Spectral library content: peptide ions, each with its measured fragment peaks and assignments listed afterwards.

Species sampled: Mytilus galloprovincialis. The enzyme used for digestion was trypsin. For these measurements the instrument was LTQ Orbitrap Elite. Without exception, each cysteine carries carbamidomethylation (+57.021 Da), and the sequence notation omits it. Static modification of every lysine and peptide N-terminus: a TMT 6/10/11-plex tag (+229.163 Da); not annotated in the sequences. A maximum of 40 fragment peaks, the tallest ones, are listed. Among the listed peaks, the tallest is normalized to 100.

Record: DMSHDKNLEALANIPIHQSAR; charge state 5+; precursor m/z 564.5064
110.071; 30 imm H
157.133; 4 internal AL-CO
175.119; 6 y1
183.149; 4
185.128; 4 internal AL
186.087; 8 internal AN
200.139; 7
230.170; 18 whole tag
248.180; 3
253.241; 15
255.261; 15
257.255; 15
261.269; 18
266.124; 4 internal HQ
299.170; 4 internal LAN
330.269; 3
333.188; 4 y3
345.195; 5 b1
376.275; 3
451.258; 2
461.246; 17 y4
472.307; 3 internal KN
476.237; 3 b2
535.273; 3 a3
545.260; 3 b3-H2O
581.277; 5 y5-NH3
587.333; 3 internal DKN
598.305; 35 y5
711.388; 12 y6
726.427; 2
791.411; 5 y7-NH3
808.441; 100 y7
829.460; 3
921.527; 6 y8
922.513; 2
930.578; 2
1035.562; 6 y9
1106.597; 8 y10
1285.549; 2
1502.177; 2
P(correct): 99%

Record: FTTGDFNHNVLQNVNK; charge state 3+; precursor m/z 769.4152
110.071; 57 imm H
120.081; 14 imm F
186.124; 4 internal NV-CO
214.119; 3 internal NV
230.170; 41 whole tag
251.247; 36
252.109; 5 internal NH
253.241; 33
255.248; 4
257.255; 39
261.268; 46
330.272; 4
349.245; 3 a1
376.276; 13 y1
377.240; 4 b1
490.318; 18 y2
536.306; 3
589.389; 7 y3
703.429; 20 y4
751.383; 60 b5
814.462; 6 y5-NH3
831.486; 17 y5
870.456; 5 a6
898.450; 32 b6
915.476; 6
944.570; 21 y6
967.468; 3
984.498; 15 a7
1012.494; 100 b7
1042.395; 4
1043.639; 7 y7
1150.549; 3
1157.684; 4 y8
1263.596; 3 b9
1264.203; 3
1271.706; 7
1319.690; 9
1716.317; 3
1882.062; 3
1937.479; 3
P(correct): 99%